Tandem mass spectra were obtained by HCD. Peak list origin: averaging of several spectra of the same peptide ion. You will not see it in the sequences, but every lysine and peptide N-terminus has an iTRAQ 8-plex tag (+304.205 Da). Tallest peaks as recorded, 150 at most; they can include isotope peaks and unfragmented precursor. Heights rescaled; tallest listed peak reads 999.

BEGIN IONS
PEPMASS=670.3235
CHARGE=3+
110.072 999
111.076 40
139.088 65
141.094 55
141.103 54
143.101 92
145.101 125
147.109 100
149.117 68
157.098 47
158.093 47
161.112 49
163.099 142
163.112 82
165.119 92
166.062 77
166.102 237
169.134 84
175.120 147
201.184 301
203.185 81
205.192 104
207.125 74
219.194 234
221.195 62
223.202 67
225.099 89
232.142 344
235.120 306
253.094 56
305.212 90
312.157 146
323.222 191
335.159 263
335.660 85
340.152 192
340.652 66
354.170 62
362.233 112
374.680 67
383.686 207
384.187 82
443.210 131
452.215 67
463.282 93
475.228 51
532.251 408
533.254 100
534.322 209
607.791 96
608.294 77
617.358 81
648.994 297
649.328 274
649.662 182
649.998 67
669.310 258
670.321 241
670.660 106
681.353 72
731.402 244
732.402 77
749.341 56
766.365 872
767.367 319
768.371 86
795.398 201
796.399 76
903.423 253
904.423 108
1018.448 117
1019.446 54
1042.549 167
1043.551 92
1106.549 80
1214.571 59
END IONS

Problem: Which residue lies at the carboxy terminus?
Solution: Arginine, written R.

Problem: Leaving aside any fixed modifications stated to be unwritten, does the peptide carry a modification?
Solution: Yes. Modification(s): oxidation on M4.

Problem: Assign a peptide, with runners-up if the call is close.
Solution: GTAM[Oxidation]NPVDHPHGGGEGR
Estimated confidence: very high
Competing matches: none close

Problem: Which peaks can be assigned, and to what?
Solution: y1 (175.12), y2 (232.14), y5 (475.23), y6 (532.25), y7^2 (335.16), y8 (766.37), y8^2 (383.69), y9 (903.42), y9^2 (452.22), y10 (1018.45), y12 (1214.57), y12^2 (607.79), b1 (362.23), b2 (463.28), b3 (534.32), b4 (681.35), b5 (795.40), b8 (1106.55), y1-17 (158.09), y8-17 (749.34), y8-18^2 (374.68), y9-18^2 (443.21), b4-64 (617.36), b5-64 (731.40), b8-64 (1042.55), precursor-64^3 (648.99), precursor^3 (670.32), int HP-28 (207.13), int DH-28 (225.10), int HP (235.12), int DH (253.09), int PVD (312.16), imm H (110.07), cleaved tag (305.21), imm H 13C (111.08), y7^2 13C (335.66), y8^2 13C (384.19), y6 13C (533.25), y12^2 13C (608.29), precursor-64^3 13C (649.33), precursor-64^3 13C2 (649.66), precursor-64^3 13C3 (650.00), precursor^3 13C (670.66), b5-64 13C (732.40), y8 13C (767.37), y8 13C2 (768.37), b5 13C (796.40), y9 13C (904.42), y10 13C (1019.45), b8-64 13C (1043.55)

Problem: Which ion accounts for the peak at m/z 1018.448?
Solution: That's y10 at m/z 1018.448, in other words the last 10 residues (DHPHGGGEGR), charge 1+.

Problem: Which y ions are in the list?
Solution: y1, y2, y5, y6, y7, y8, y9, y10 and y12.